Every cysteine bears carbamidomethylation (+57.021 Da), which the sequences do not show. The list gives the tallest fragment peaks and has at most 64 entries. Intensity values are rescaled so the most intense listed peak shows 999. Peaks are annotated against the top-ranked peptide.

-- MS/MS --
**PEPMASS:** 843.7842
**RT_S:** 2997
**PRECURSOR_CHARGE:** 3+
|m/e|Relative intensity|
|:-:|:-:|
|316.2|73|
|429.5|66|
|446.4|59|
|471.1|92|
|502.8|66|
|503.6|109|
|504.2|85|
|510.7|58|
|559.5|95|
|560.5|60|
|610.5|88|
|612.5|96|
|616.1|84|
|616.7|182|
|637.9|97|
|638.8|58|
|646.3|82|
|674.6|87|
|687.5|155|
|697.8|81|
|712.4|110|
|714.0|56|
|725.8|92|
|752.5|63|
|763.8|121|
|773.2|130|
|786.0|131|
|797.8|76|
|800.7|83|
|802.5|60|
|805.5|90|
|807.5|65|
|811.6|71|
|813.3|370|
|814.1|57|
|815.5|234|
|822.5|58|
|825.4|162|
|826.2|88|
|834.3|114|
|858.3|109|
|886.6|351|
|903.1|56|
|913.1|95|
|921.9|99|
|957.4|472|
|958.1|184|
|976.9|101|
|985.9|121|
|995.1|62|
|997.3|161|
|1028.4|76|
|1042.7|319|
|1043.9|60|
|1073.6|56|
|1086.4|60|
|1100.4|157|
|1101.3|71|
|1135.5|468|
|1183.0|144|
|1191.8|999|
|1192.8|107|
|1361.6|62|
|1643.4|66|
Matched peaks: 446.4 [y4], 559.5 [y5 +L], 687.5 [y7 +AG], 815.5 [y8 +Q], 886.6 [y9 +A], 610.5 [b7], 697.8 [b8 +S], 811.6 [b10 +GG], 773.2 [b17 2+], 822.5 [b18 2+ +V], 858.3 [b19 2+ +A], 921.9 [b20 2+ +Q], 957.4 [b21 2+ +A], 1042.7 [b23 2+ +GL], 1100.4 [b24 2+ +D], 1135.5 [b25 2+ +A], 1191.8 [b26 2+ +L], 429.5 [y4-NH3], 807.5 [y16-H2O 2+], 813.3 [b18-H2O 2+], 913.1 [b20-H2O 2+], 985.9 [y10 or b22 2+]
Best hit: IIGGIGVSGGSVAEDMTVAQAGLDALK, probability 0.45; else IIGGIGVSGGSVAEDMTVAQAGLDAIK, probability 0.45
The sequence fits with Ile and with Leu.
Observed mass: 2528.331 Da

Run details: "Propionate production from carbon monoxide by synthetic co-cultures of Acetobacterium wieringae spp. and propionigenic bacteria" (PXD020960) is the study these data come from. The study covers Acetobacterium wieringae and Anaerotignum neopropionicum DSM 3847. The study asks how a synthetic co-culture of the carboxydotrophic acetogen Acetobacterium wieringae strain JM and the propionigenic Anaerotignum neopropionicum converts carbon monoxide into propionate. Co-cultures grown on CO with acetate were sampled for proteomics at the acetogenic phase (day 4) and at later propionigenic phases (days 11 and 15); gel lanes were cut into slices and measured separately. Recorded for this sample: strain: Acetobacterium wieringae strain JM + Anaerotignum neopropionicum DSM 3847; material: cell pellet; treatment: carbon monoxide with 20 mM acetate; medium: basal medium with 1 mM formate, 0.1 g/L yeast extract, 20 mM acetate, CO/N2/CO2 (50:30:20) headspace; time: day 15; extract: SDS lysate, in-gel trypsin digest; fraction: gel slice 3. The protein sample was treated with trypsin for digestion. Instrument used: LTQ Orbitrap. Fragmentation used: CID. Fragment masses are of low resolution, good to about 0.5 m/z.